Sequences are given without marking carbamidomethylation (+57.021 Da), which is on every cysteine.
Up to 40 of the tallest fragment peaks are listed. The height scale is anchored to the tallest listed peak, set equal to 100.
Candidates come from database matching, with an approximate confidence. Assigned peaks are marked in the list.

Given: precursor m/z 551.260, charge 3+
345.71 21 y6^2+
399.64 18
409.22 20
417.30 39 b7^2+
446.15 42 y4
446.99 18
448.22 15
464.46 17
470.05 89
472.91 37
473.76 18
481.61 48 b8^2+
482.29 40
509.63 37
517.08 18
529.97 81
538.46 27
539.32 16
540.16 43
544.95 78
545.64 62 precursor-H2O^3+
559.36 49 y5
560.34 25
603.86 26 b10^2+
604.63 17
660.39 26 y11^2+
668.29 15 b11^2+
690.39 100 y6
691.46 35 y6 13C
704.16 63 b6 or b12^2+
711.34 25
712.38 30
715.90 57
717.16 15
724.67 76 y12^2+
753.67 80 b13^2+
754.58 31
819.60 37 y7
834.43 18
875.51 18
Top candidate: GM(ox)QDKQEEMLEAVK
Assignment confidence: near certain, 99%
Formula: C67H114N18O26S2 | Theoretical neutral mass: 1650.7593 Da | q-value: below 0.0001 | Protein: Carbon monoxide dehydrogenase (acsE, A0A0U3EME7) | Protein positions: 172-185 | Protein's organism: Eubacterium limosum | Neutral mass: 1650.758 Da | Order taken from the database: G1-M2, D4-E7, A12-V13

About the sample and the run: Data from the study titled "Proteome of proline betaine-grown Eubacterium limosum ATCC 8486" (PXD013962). Sample organism: Eubacterium limosum. Sample conditions: strain: ATCC 8486; material: cells; medium: defined medium with 50 mM proline betaine; treatment: growth substrate proline betaine. Proteolytic enzyme: trypsin. The data come from Orbitrap Fusion. Fragment masses are of low resolution, good to about 0.5 m/z.